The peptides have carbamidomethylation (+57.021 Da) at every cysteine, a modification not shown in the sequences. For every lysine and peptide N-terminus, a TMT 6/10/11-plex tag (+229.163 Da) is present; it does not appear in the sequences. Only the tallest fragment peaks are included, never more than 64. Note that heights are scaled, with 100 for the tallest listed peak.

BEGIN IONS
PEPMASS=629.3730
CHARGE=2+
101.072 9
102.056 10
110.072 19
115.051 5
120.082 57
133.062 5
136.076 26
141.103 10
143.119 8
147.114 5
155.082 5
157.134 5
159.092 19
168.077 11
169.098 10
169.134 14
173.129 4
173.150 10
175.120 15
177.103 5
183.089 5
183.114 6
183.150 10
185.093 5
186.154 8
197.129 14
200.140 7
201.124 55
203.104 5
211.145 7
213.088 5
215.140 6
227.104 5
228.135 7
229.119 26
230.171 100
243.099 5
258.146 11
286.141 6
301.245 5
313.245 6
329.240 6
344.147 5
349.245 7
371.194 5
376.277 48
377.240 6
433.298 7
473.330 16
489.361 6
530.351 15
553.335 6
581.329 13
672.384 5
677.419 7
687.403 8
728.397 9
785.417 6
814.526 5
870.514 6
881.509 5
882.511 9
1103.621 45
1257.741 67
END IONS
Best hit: FGFFGPK (fairly confident, 95%)
Molecular formula: C58[13C]8H94N10[15N]2O12 | Monoisotopic mass: 1256.7323 Da | Matched intensity: 42% | Bonds covered: 5 of 6 | Source protein: Probable extra-cytoplasmic solute receptor (H16_A0563, Q0KE59) | Taxon: Cupriavidus necator | Specificity: one end was not made by the enzyme
Fragment annotation: 376.277 y1; 473.330 y2; 530.351 y3; 677.419 y4; 881.509 y6; 377.240 b1; 581.329 b3; 728.397 b4; 785.417 b5; 349.245 a1; 553.335 a3; 1257.741 parent; 120.082 imm F; 230.171 intact tag

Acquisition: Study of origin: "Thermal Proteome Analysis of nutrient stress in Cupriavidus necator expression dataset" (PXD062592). The sample analysed here came from Cupriavidus necator H16. Recorded for this sample: strain: H16; material: cells. Digestion was done with trypsin. Instrument for these spectra: Q Exactive. The peak lists were processed by MaxQuant, which moves fragments of known charge to their 1+ m/z.